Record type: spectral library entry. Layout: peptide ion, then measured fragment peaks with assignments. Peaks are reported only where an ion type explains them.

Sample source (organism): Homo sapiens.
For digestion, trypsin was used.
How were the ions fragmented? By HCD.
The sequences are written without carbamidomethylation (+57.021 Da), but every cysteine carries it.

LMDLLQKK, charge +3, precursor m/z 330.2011
129.103,601 y1-H2O;
130.087,232 y1-NH3;
147.113,299 y1;
217.138,352 a2;
245.132,79 b2;
257.198,128 y2-H2O;
275.209,466 y2;
315.222,152 y5^2+;
342.203,158 DLL internal;
355.236,93 LLQ internal;
360.160,514 b3;
370.246,53 LQK internal;
372.737,137 y6^2+;
385.258,381 y3-H2O;
386.240,367 y3-NH3;
403.268,305 y3;
438.256,125 y7^2+;
445.251,71 a4;
470.264,43 DLLQ internal;
473.245,41 b4;
498.343,35 y4-H2O;
499.330,56 y4-NH3;
516.352,999 y4;
612.416,45 y5-NH3;
629.437,655 y5;
726.451,50 y6-H2O;
727.436,89 y6-NH3;
744.463,811 y6
Confidence: near certain, 99%

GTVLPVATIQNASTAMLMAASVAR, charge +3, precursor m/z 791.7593
169.134,62 PV-CO internal;
175.119,139 y1;
197.128,72 PV internal;
215.139,41 TI internal;
217.137,63 ML-CO internal;
240.134,799 b3-H2O;
242.149,38 IQ internal;
245.132,59 ML internal;
246.156,105 y2;
258.145,648 b3;
268.165,94 PVA internal;
343.234,199 a4;
345.224,130 y3;
353.220,47 b4-H2O;
369.213,95 PVAT internal;
371.229,480 b4;
432.257,402 y4;
482.297,66 PVATI internal;
503.293,522 y5;
567.352,80 b6;
574.331,763 y6;
638.391,109 b7;
705.371,999 y7;
721.422,32 b8-H2O;
739.434,76 b8;
752.367,36 y15-H2O^2+;
818.455,536 y8;
834.506,36 b9-H2O;
949.495,460 y9;
993.518,62 y20-NH3^2+;
1002.024,167 y20^2+;
1020.532,225 y10;
1121.579,171 y11;
1165.654,40 b12;
1208.613,233 y12;
1279.654,67 y13;
1393.697,107 y14;
1424.769,49 b15;
1521.753,108 y15;
1634.837,33 y16
Confidence: near certain, 99%